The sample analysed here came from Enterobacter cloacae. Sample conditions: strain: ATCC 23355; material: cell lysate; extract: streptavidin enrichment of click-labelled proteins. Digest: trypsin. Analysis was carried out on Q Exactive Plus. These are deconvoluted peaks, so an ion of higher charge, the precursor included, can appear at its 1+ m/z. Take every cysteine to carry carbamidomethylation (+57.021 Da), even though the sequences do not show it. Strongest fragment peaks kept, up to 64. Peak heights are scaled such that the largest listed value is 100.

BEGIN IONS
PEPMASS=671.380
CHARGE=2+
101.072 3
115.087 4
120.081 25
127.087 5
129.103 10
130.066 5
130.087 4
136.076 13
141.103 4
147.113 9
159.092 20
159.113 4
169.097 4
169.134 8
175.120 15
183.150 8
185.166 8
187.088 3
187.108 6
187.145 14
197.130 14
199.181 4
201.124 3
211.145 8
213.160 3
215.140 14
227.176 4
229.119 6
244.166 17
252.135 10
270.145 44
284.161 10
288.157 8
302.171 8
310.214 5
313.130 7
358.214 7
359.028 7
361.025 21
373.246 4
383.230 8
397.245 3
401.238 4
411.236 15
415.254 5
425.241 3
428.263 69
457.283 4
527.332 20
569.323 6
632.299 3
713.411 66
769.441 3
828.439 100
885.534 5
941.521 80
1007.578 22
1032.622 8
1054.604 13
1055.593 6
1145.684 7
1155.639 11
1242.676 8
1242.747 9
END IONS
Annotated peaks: 175.120 -> y1 | 428.263 -> y4 | 527.332 -> y5 | 713.411 -> y6 | 828.439 -> y7 | 941.521 -> y8 | 1054.604 -> y9 | 1242.676 -> y11 | 187.108 -> b2 | 288.157 -> b3 | 401.238 -> b4 | 411.236 -> y4-NH3 | 569.323 -> y10-H2O^2 | 169.097 -> b2-H2O | 270.145 -> b3-H2O | 383.230 -> b4-H2O | 159.113 -> a2 | 373.246 -> a4 | 169.134 -> int. VP-CO | 187.145 -> int. TL-CO | 197.130 -> int. VP | 199.181 -> int. LL-CO | 201.124 -> int. LD-CO | 215.140 -> int. TL | 227.176 -> int. LL | 229.119 -> int. LD | 284.161 -> int. STL-H2O | 302.171 -> int. STL | 415.254 -> int. STLL | 159.092 -> immonium W
Putative peptide: VSTLLDWVPGVR (0.99)
Modifications: none
Calculated monoisotopic mass: 1340.7452 Da
Explained intensity: 69%
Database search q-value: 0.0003
Measured neutral mass: 1340.745 Da
Order not shown by the fragments: P9-V11